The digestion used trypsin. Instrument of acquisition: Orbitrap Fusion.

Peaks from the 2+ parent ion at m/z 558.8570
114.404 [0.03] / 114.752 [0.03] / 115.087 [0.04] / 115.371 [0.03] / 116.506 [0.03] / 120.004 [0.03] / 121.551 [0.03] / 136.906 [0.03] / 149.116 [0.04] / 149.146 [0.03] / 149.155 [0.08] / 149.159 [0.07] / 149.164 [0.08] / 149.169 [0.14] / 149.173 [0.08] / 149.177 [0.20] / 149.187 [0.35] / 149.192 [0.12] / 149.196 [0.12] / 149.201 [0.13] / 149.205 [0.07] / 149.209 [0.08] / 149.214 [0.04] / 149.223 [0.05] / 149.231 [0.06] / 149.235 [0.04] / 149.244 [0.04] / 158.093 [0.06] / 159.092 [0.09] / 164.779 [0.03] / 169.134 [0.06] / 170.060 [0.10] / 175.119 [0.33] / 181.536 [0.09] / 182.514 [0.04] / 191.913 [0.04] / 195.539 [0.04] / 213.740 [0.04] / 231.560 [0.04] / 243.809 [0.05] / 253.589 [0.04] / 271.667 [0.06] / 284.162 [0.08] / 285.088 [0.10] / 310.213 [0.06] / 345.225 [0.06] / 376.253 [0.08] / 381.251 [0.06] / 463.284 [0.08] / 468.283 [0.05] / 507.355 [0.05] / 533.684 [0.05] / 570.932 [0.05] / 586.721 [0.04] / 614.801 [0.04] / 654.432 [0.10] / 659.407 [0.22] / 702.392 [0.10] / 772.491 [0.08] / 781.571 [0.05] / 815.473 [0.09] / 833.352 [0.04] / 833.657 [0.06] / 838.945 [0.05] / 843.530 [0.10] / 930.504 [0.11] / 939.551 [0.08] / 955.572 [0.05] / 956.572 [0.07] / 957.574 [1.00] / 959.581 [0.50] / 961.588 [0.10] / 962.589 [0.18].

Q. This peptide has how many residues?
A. It contains 8 residues.

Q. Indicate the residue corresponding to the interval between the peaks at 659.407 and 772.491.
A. The gap comes to 113.084. The residue that fits is leucine or isoleucine (L/I), residue mass 113.084.

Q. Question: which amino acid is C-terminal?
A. Residue: arginine (R).

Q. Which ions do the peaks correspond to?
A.
  158.093 y1-17
  175.119 y1
  345.225 y3
  376.253 b1
  463.284 b2
  654.432 y6
  659.407 b4
  772.491 b5
  843.530 b6

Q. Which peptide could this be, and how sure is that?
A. [TMTpro]-ASPVLAVR
Reliability: 0.95